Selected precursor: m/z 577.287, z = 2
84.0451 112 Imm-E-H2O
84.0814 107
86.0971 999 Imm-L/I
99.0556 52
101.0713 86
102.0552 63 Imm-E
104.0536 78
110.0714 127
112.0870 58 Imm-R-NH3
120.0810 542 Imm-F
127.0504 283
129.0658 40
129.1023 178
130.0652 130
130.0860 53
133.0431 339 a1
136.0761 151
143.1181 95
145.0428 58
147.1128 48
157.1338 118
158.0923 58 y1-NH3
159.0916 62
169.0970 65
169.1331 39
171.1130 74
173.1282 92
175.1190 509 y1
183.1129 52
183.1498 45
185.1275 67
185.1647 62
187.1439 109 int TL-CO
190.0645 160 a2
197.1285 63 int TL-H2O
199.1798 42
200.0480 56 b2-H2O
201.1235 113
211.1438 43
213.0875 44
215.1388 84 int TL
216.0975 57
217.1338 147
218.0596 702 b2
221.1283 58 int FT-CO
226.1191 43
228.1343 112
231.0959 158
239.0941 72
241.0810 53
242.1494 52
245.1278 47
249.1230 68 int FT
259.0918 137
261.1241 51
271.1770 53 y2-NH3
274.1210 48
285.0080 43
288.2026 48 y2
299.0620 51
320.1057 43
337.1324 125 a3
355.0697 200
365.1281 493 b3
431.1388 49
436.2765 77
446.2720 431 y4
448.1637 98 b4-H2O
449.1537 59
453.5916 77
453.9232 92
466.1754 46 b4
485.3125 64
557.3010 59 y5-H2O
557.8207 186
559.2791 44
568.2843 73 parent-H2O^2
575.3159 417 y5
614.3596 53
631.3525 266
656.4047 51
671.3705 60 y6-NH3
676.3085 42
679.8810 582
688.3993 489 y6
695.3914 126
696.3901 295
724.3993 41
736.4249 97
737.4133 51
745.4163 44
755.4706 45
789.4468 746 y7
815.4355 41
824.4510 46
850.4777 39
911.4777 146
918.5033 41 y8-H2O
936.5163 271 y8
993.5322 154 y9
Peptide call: C[+57.0215]GFTLEGTLR (99%)
Modified residues: carbamidomethylation on C1 | Bonds covered: 8 of 9 | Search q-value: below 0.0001 | Taxon: Frankia alni | Residues the ladder does not order: G7-T8

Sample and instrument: The biological material was derived from Frankia alni ACN14a. Sample conditions: strain: ACN14a. Digested with trypsin. Note that the instrument was Q Exactive.